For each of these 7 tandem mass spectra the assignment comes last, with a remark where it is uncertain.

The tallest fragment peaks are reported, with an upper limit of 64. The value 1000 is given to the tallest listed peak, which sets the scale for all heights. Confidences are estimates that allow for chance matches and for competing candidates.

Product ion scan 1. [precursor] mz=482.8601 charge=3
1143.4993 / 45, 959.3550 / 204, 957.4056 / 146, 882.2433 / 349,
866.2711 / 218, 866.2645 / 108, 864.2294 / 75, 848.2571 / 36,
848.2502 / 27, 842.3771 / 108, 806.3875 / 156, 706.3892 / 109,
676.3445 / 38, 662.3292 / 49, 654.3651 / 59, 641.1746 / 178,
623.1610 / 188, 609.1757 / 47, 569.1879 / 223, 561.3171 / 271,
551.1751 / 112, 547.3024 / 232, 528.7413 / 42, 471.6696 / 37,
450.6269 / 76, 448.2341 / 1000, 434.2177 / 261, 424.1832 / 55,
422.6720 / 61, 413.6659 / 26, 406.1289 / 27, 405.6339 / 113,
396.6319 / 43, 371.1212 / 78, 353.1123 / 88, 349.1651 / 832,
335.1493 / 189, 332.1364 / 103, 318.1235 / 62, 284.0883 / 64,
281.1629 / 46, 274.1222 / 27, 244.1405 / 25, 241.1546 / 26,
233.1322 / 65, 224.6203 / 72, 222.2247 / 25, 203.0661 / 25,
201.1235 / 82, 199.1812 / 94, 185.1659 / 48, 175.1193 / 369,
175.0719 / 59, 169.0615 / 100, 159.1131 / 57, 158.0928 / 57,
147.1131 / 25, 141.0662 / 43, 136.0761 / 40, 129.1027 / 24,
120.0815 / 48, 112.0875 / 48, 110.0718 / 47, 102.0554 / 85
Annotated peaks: a1 102.0554, R-NH3 immonium 112.0875, y1-NH3 158.0928, b2-H2O 169.0615, y1 175.1193, b3-H2O 284.0883, y2-NH3 318.1235, y2 335.1493, b4-H2O 371.1212, y3 434.2177, y8-NH3(2+) 471.6696, y4 547.3024, b6 641.1746, y5 662.3292, y7 806.3875, b9-H2O 882.2433, y8 959.3550
First choice: EGDSVDGSDLVC[Carbamidomethyl]R and a potassium ion in place of a proton (+37.956 Da), position not fixed by the fragments (strong)
From protein: Pyruvate carboxylase (SMACR_05967, A0A8S8ZUM7)
Species: Sordaria macrospora

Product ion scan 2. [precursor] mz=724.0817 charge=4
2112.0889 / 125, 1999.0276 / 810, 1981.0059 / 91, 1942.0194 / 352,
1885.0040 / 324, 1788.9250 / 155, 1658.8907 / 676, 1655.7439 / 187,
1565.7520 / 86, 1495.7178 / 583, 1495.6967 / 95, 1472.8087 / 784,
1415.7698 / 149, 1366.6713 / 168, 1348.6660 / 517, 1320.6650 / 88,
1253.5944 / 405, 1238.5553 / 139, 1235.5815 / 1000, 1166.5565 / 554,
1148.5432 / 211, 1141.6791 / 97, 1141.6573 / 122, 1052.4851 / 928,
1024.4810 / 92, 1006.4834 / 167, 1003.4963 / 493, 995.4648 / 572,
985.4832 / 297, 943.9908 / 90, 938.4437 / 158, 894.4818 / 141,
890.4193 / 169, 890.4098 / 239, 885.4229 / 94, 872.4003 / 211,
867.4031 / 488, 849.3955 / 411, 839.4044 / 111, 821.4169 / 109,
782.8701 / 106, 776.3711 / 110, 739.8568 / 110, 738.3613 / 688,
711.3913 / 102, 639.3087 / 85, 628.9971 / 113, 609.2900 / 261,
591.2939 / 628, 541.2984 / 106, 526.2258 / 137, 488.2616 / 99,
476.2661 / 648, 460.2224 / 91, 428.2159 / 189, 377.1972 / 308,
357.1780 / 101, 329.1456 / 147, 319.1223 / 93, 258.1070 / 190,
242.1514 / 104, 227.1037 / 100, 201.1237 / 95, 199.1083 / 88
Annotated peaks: int(SL) 201.1237, int(GAT[Formyl]) 258.1070, y3 377.1972, y4 476.2661, b5 526.2258, y5 591.2939, b6 639.3087, y6 738.3613, b13-NH3(2+) 739.8568, b7 776.3711, y7-H2O 849.3955, y7 867.4031, b8-H2O 872.4003, b8 890.4098, y8 938.4437, b9-H2O 985.4832, y9 995.4648, b9 1003.4963, y10 1052.4851, b10-H2O 1148.5432, b10 1166.5565, b11-H2O 1235.5815, y11 1238.5553, b11 1253.5944, b12-H2O 1348.6660, b12 1366.6713, b13 1495.7178, b14 1655.7439
First choice: ETSHALHNLYSLEC[Carbamidomethyl]WGGAT[Formyl]FDVAMR (strong)
From protein: Pyruvate carboxylase (SMACR_05967, A0A8S8ZUM7)
Species: Sordaria macrospora

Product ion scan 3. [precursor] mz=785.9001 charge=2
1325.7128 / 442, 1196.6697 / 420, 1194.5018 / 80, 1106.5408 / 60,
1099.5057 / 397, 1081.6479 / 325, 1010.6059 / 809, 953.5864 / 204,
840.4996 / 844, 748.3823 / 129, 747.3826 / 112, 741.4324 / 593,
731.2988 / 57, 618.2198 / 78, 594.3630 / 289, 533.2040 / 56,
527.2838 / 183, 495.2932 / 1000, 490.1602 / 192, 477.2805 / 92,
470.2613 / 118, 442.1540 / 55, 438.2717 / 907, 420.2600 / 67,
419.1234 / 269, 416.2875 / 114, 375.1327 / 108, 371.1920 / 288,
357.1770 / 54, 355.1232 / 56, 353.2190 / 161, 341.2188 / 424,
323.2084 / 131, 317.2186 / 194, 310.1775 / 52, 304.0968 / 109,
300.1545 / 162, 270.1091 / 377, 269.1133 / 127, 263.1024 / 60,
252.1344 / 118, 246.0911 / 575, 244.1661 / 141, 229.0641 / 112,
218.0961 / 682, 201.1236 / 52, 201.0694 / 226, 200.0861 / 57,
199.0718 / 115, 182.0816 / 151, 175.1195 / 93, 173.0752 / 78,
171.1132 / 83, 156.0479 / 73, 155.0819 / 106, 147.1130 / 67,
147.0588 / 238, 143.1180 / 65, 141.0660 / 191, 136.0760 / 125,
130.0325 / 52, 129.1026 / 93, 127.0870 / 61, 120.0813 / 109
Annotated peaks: F immonium 120.0813, int(GP-CO) 127.0870, y1-H2O 129.1026, int(GI-CO) 143.1180, y1 147.1130, int(GP) 155.0819, int(GI) 171.1132, a2 218.0961, y2 244.1661, b2 246.0911, int(GPP) 252.1344, int(C[Propionamide]E) 304.0968, y3-H2O 323.2084, y3 341.2188, int(DAGI) 357.1770, b3 375.1327, int(C[Propionamide]ED) 419.1234, y4-H2O 420.2600, y4 438.2717, b4 490.1602, y5 495.2932, y6 594.3630, b6 618.2198, b7 731.2988, y7 741.4324, y8 840.4996, y9 953.5864, y10 1010.6059, y11 1081.6479, y12 1196.6697, y13 1325.7128
First choice: AC[Propionamide]EDAGIVFVGPPPK (moderate)

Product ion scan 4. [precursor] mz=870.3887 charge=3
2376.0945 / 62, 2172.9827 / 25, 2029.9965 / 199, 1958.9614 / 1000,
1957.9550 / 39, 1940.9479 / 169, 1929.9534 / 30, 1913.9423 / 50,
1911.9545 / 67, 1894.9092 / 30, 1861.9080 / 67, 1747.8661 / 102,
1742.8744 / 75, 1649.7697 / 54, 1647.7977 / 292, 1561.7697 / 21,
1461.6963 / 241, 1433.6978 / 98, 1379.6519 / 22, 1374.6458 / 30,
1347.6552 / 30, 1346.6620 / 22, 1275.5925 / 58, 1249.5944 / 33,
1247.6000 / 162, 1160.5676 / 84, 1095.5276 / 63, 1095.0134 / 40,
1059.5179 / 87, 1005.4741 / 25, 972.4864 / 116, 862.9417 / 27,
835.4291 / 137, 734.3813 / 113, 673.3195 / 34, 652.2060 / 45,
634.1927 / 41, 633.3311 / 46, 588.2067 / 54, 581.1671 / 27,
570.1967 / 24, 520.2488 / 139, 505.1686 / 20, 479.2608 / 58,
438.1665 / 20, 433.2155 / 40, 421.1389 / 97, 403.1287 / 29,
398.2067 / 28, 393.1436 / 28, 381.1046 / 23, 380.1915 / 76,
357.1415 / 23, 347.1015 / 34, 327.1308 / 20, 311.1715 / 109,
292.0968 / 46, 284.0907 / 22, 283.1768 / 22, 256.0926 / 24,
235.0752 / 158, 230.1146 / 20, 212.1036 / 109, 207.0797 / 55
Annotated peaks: a2 207.0797, int(PN) 212.1036, b2 235.0752, b3 292.0968, int(PNV) 311.1715, int(GEC[Carbamidomethyl]) 347.1015, b4-CH4SO 357.1415, a4 393.1436, int(PNVS) 398.2067, b4-H2O 403.1287, b4 421.1389, y5 433.2155, y6 520.2488, b5 581.1671, b6-CH4SO 588.2067, y7 633.3311, b6-H2O 634.1927, b6 652.2060, y8 734.3813, y9 835.4291, y10 972.4864, y11 1059.5179, y22(2+) 1095.0134, y12 1160.5676, y13 1247.6000, y14 1346.6620, y14 iso1 1347.6552, y15 1461.6963, y17 1647.7977, y20-NH3 1940.9479, y20 1957.9550
First choice: M[Oxidation]SGEC[Carbamidomethyl]APNVSVS[Formyl]VSTSHTTISGGGSR (weak); or M[Oxidation]SGEC[Carbamidomethyl]APNVS[Formyl]VSVSTSHTTISGGGSR (weak); or M[Oxidation]SGEC[Carbamidomethyl]APNVSVSVS[Formyl]TSHTTISGGGSR (very weak)
Positional isomers that this scan does not fully resolve.
From protein: Keratin, type II cytoskeletal 1 (KRT1, P04264)
Species: Homo sapiens

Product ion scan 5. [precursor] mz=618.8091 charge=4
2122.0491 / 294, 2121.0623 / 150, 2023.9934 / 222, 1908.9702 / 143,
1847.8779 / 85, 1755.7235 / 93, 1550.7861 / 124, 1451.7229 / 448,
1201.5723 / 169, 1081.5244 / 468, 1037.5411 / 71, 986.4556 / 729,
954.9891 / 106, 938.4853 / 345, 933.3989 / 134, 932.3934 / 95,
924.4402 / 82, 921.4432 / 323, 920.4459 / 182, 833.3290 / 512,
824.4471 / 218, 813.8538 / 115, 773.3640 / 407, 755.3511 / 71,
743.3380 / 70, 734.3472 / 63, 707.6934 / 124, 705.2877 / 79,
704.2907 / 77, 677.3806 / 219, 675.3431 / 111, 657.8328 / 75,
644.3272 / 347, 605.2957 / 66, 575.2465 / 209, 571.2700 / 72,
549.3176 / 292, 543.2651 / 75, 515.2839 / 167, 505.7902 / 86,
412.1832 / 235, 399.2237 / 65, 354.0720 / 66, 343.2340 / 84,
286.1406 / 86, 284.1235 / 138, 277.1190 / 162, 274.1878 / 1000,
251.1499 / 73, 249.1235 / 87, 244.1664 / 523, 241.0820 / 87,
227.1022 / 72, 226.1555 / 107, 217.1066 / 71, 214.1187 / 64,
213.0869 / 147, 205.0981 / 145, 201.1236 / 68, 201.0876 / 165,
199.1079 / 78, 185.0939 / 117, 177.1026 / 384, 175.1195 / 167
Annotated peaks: y1 175.1195, a2 177.1026, b2 205.0981, y2 274.1878, int(PDSGTL) 571.2700, y11(2+) 657.8328, y18(3+) 675.3431, y19(3+) 707.6934, y6-H2O 743.3380, y17(2+) 954.9891, y8 986.4556, y10 1201.5723, y12 1451.7229, y13 1550.7861, y17 1908.9702, y18 2023.9934, y19 2121.0623, y19 iso1 2122.0491
First choice: GFFPDSGTLVHLSKPQT[Formyl]NEDVR (strong)
From protein: Uncharacterized protein (SMACR_01282, A0A8S8ZXI4)
Species: Sordaria macrospora

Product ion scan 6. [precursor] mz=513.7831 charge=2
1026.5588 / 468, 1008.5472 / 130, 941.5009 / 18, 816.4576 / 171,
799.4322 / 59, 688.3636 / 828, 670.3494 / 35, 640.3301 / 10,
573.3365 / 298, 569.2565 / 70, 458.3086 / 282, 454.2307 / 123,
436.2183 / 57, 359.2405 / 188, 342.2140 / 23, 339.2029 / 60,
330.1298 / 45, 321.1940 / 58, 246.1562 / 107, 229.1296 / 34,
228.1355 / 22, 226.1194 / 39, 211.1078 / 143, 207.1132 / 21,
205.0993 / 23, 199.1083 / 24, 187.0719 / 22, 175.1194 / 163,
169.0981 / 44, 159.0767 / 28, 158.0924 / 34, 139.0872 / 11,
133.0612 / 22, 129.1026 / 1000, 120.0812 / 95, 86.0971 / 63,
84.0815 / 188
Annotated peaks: K-NH3 immonium 84.0815, L/I immonium 86.0971, y1-NH3 158.0924, y1 175.1194, b2 211.1078, int(N[Ammonia-loss]K) 226.1194, y2-NH3 229.1296, y2 246.1562, b3-H2O 321.1940, int(DDV) 330.1298, b3 339.2029, y3-NH3 342.2140, y3 359.2405, b4-H2O 436.2183, b4 454.2307, y4 458.3086, b5 569.2565, y5 573.3365, y6-H2O 670.3494, y6 688.3636, y7-NH3 799.4322, y7 816.4576, p 1026.5588
First choice: LN[Ammonia-loss]KDDVLAR (moderate)

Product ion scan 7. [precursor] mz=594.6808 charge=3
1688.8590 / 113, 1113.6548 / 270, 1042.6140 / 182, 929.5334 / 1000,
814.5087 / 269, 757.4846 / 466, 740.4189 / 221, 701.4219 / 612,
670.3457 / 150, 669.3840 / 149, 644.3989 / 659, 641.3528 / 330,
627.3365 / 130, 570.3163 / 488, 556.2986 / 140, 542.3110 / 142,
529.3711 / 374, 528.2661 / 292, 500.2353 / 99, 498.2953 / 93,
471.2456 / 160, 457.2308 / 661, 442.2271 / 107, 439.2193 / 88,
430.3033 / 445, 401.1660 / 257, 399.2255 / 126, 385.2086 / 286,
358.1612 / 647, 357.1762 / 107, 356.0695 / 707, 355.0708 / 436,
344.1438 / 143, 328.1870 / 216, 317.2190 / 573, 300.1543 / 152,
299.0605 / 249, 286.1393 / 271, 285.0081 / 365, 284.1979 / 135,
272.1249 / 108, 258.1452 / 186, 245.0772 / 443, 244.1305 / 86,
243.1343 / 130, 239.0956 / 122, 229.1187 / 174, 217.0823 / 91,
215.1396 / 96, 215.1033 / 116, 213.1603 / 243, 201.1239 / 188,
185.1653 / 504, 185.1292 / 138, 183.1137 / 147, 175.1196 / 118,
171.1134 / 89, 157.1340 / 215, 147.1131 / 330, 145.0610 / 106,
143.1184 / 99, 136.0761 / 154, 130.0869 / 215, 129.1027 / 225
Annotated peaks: y1-H2O 129.1027, y1-NH3 130.0869, int(VA-CO) 143.1184, y1 147.1131, int(AL-CO) 157.1340, int(VA) 171.1134, int(AL) 185.1292, a2 185.1653, int(ID-CO) 201.1239, b2 213.1603, int(VD) 215.1033, int(EL-CO) 215.1396, int(DE-CO) 217.0823, int(ID) 229.1187, int(EL) 243.1343, int(DE) 245.0772, int(LD[Carbamidomethyl]-CO) 258.1452, int(LVA) 284.1979, int(LD[Carbamidomethyl]) 286.1393, y3 317.2190, b3 328.1870, int(VDE) 344.1438, int(ALD[Carbamidomethyl]) 357.1762, int(DEL) 358.1612, int(DVLG) 385.2086, int(LD[Carbamidomethyl]I) 399.2255, int(D[Carbamidomethyl]ID) 401.1660, y4 430.3033, b4-H2O 439.2193, b4 457.2308, int(D[Carbamidomethyl]IDV) 500.2353, y5 529.3711, b5 570.3163, y6 644.3989, b6 669.3840, b7 740.4189, y7 757.4846, y8 929.5334, y9 1042.6140, y10 1113.6548
First choice: LVDELVALD[Carbamidomethyl]IDVLGIK (weak); or LVDELVALDID[Carbamidomethyl]VLGIK (very weak)
Positional isomers that this scan does not fully resolve.

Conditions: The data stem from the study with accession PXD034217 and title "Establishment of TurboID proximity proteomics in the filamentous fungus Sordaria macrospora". The sample was taken from Sordaria macrospora. Enzyme used for proteolysis: trypsin. The instrument in this experiment was Q Exactive HF. Processing: isotope clusters collapsed and converted to charge 1; other peaks left as measured.